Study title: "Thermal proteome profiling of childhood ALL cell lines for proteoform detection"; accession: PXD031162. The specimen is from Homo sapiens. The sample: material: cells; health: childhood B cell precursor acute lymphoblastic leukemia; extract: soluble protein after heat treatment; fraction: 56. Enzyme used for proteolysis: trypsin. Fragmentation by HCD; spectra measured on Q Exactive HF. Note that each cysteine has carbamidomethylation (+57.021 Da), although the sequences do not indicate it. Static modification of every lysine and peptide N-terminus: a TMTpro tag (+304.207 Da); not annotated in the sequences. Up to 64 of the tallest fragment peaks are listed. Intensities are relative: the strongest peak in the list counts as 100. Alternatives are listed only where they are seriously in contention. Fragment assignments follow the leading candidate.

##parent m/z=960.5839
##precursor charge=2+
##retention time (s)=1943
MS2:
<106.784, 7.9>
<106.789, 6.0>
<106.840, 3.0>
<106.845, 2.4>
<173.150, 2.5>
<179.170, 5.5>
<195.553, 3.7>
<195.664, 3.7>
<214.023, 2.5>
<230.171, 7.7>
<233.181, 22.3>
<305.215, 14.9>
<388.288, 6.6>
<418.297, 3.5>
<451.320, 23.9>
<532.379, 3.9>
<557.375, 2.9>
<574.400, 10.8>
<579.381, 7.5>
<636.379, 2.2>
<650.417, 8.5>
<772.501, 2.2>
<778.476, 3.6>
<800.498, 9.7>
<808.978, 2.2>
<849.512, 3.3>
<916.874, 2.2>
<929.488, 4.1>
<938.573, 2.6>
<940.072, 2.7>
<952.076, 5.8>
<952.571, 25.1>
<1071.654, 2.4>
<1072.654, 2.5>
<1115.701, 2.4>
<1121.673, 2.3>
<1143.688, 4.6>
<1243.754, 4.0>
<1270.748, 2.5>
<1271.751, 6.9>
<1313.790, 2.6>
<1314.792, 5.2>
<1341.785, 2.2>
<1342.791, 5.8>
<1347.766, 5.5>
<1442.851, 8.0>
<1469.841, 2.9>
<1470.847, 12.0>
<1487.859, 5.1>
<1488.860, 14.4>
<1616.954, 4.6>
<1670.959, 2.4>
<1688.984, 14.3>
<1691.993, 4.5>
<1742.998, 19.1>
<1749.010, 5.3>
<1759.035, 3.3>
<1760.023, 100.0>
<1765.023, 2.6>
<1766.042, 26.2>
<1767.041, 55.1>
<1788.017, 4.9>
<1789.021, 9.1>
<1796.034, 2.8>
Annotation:
| m/z | ion |
|---|---|
| 305.215 | whole tag |
| 418.297 | b1 |
| 451.320 | y1 |
| 557.375 | b2-17 |
| 574.400 | b2 |
| 579.381 | y2 |
| 650.417 | y3 |
| 772.501 | a4 |
| 778.476 | y4 |
| 800.498 | b4 |
| 849.512 | y5 |
| 952.076 | precursor-17^2 |
| 1071.654 | b7 |
| 1072.654 | b7 M+1 |
| 1270.748 | b9 |
| 1313.790 | a10 |
| 1341.785 | b10 |
| 1469.841 | b11 |
Putative peptide: LRPESALAQAQK
Chance of being right: 99%
Elemental formula: C72[13C]14H148N20[15N]4O24
Precursor mass error: +4.3 ppm
Explained intensity: 20%
Backbone bonds with an ion: 8 of 11
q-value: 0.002
From protein: Mitochondrial import receptor subunit TOM70 (TOMM70, O94826)
Protein's organism: Homo sapiens